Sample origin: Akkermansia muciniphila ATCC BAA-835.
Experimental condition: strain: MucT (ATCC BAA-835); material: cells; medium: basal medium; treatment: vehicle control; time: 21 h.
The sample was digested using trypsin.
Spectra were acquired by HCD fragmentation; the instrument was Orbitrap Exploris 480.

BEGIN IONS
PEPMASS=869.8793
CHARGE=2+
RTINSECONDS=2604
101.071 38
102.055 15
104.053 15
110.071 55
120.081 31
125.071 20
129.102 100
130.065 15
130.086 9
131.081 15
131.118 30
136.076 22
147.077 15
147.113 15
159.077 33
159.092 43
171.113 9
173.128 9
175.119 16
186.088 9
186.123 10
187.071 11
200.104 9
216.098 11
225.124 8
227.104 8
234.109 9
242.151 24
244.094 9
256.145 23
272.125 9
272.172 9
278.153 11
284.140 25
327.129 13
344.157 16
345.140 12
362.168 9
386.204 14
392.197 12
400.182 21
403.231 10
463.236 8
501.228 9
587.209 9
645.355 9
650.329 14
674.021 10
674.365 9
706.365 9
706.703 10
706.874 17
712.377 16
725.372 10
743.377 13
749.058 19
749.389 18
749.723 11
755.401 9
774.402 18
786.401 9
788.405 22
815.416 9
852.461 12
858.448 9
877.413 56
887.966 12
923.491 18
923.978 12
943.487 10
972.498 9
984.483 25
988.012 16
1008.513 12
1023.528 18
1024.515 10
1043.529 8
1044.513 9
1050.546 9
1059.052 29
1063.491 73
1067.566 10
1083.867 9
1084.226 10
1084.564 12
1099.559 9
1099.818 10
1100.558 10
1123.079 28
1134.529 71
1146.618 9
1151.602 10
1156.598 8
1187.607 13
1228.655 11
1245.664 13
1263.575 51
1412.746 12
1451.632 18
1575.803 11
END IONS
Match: TGEGMEAWCEEIVER - confident
PTMs: none | Mass error: +5.9 ppm | Cleavages seen: 11 of 14 | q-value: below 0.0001 | Protein: Hydrogenase accessory protein HypB (Amuc_1398, B2UKU9) | Position in protein: 215-229 | Organism: Akkermansia muciniphila
Peak identities:
y8: 1063.49
y9: 1134.53
y7: 877.41
y10: 1263.58
W immonium: 159.09
b2: 159.08
y12: 1451.63
y6: 774.40
y1: 175.12
E immonium: 102.06
M immonium: 104.05
a2: 131.08
y3-NH3: 386.20
b4-H2O: 327.13
b4: 345.14
y3: 403.23
y5: 645.36
b6-H2O: 587.21
int GEG: 244.09